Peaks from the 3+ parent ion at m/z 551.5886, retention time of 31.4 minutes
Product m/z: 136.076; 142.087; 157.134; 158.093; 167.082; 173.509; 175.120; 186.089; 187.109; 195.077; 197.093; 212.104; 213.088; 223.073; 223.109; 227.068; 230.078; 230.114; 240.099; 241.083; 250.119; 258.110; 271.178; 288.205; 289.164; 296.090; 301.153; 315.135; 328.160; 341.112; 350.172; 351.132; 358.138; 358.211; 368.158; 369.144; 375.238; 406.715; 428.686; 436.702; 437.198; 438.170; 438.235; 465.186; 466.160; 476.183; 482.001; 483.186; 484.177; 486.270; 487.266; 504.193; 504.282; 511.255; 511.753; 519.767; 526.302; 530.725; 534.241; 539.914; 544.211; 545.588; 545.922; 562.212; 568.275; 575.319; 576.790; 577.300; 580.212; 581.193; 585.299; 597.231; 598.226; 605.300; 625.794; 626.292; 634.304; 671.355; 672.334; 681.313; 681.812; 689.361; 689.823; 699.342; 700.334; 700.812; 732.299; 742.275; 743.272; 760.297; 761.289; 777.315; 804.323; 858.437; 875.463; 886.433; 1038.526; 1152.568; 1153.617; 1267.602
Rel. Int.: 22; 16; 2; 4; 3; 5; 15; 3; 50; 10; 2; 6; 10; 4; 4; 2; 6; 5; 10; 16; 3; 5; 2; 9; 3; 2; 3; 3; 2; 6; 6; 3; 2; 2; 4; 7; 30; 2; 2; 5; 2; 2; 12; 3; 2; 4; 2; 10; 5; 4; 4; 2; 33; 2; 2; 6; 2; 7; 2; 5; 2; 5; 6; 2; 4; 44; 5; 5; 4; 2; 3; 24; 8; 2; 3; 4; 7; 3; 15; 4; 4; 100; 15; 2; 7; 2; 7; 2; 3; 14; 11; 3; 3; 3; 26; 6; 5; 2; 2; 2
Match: QEQDNYK(cm)NAESLR (75%)
Peak identities: y1 (175.120), y2 (288.205), y3 (375.238), y4 (504.282), y5 (575.319), y6 (689.361), y7 (875.463), y7^2 (438.235), y8 (1038.526), y8^2 (519.767), y9 (1152.568), y9^2 (576.790), y10 (1267.602), y10^2 (634.304), b2 (258.110), y1-NH3 (158.093), y2-NH3 (271.178), y3-NH3 (358.211), y4-H2O (486.270), y6-H2O (671.355), y6-NH3 (672.334), y7-NH3 (858.437), y8-NH3^2 (511.255), y9-NH3^2 (568.275), y10-NH3^2 (625.794), y11-NH3^2 (689.823), b2-H2O (240.099), b2-NH3 (241.083), b3-H2O (368.158), b3-NH3 (369.144), b4-H2O (483.186), b5-H2O (597.231), b6-H2O (760.297), b8-H2O^2 (530.725), a2 (230.114), p-H2O^3 (545.588), p-NH3^3 (545.922), internal NA (186.089), internal DN (230.078), internal K(cm)N (301.153), internal NAE (315.135), internal YK(cm) (350.172), internal QDN (358.138), Y immonium (136.076), y8-NH3^2 iso1 (511.753), y10-NH3^2 iso1 (626.292)

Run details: Species: Mytilus edulis. Proteins were cut into peptides with trypsin. The measurements were made on Orbitrap Fusion.